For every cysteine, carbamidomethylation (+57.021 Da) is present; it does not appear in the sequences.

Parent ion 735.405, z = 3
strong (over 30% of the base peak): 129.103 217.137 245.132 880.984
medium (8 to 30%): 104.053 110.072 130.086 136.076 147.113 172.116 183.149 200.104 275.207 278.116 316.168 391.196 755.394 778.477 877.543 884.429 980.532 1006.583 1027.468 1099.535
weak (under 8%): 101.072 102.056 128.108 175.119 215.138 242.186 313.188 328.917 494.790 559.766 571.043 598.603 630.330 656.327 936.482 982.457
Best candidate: MLAQPLKDSDVEVYNIIKK (prob. 0.99)
Modified residues: none
Protein match: Serine hydroxymethyltransferase, cytosolic (SHMT1, P34896)
Order not fixed by the main ion series: M1-L2, P5-D10, Y14-I17
What each peak is:
102.056 imm. E
104.053 imm. M
129.103 y1-H2O+
130.086 y1-NH3+
136.076 imm. Y
147.113 y1+
200.104 internal AQ
217.137 a2+
242.186 internal LK
245.132 b2+
275.207 y2+
316.168 b3+
391.196 internal YNI
494.790 y8-H2O++
778.477 y6+
877.543 y7+
880.984 y15++
980.532 y17++
1006.583 y8+
1099.535 b10+

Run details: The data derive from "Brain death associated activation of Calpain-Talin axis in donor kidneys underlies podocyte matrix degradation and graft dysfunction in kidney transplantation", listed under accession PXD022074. In terms of species, the sample is from Homo sapiens. Sample details: run type: fraction series; material: kidney cortex biopsy, pooled; fraction: gel slice 13. Proteolysis: trypsin. MS used: Q Exactive HF.